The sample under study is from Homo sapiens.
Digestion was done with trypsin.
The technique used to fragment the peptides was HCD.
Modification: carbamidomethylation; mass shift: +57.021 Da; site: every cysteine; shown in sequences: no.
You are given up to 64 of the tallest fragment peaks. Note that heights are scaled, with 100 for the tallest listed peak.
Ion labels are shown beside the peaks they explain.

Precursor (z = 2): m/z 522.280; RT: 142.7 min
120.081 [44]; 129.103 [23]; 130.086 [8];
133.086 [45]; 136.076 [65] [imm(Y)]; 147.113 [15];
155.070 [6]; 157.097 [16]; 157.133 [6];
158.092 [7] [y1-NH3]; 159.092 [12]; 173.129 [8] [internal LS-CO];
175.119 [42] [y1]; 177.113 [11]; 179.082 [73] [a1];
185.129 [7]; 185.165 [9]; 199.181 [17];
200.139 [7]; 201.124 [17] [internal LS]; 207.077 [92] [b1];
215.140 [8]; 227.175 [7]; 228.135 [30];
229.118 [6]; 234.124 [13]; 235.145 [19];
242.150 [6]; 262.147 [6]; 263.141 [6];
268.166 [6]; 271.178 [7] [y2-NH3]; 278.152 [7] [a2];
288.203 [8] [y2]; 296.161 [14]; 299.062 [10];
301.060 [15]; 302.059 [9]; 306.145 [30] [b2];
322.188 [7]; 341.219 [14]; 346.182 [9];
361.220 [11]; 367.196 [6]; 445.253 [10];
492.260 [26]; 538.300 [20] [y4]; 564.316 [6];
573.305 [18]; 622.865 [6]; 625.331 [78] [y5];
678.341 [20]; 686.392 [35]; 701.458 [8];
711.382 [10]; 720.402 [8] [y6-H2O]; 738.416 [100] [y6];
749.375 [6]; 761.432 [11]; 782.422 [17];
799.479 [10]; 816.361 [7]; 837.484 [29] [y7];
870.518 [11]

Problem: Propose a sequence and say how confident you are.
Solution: (carb)-YVLSSYLR
Confidence: 0.99
Close rivals: nothing close

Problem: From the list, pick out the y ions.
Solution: y1, y2, y4, y5, y6 and y7.

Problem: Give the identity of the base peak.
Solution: m/z 738.416 represents y6, namely the last 6 residues (LSSYLR), charge 1+.

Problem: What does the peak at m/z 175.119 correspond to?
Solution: m/z 175.119 = y1; the last residue (R), charge 1+.

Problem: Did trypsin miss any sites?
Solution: Missed sites: 0.